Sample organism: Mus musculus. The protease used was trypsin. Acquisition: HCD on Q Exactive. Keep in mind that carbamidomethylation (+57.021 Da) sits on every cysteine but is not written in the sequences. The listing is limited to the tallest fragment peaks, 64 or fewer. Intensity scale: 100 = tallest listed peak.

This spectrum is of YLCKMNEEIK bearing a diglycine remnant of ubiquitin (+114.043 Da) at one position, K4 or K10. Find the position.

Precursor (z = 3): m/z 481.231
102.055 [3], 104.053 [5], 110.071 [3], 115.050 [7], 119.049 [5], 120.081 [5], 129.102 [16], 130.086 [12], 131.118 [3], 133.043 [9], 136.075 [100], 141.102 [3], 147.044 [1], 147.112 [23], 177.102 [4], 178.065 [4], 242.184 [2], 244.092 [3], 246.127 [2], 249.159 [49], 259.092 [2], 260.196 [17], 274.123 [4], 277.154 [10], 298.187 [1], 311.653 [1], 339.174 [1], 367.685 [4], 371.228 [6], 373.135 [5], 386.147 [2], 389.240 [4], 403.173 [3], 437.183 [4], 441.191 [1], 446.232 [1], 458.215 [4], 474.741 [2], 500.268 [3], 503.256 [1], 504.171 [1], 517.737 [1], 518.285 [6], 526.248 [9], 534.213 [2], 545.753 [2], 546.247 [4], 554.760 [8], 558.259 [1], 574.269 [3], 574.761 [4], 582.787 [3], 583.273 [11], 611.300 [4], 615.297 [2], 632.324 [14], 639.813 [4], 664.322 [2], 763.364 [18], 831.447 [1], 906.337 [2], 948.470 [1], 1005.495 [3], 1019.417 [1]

With the modification at K4, the peptide reads YLCK(+114.04)MNEEIK. There is a fit between y1 at 147.112, y2 at 260.196 and y6 at 763.364 and K4, and none between y1 at 147.112, y2 at 260.196 and y6 at 763.364 and K10.

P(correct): 99%
Peak identities: imm. Y (136.075); a2 (249.159); y1 (147.112); y6 (763.364); y2 (260.196); y1-H2O (129.102); y5 (632.324); y1-NH3 (130.086); y8++ (583.273); b2 (277.154); imm. C(cam) (133.043); y4 (518.285); y3-H2O (371.228); imm. M (104.053); internal NEE (373.135); y3 (389.240); y8-NH3++ (574.761); b3 (437.183); internal LC (274.123); y9++ (639.813); internal NE (244.092); y4-H2O (500.268); internal CK(+114.04) (403.173); y7 (1005.495); imm. E (102.055); y8-H2O++ (574.269); internal EE (259.092); y2-H2O (242.184); y5-NH3 (615.297); internal CK(+114.04)M (534.213); internal LC-CO (246.127); y7++ (503.256); internal MNEE (504.171)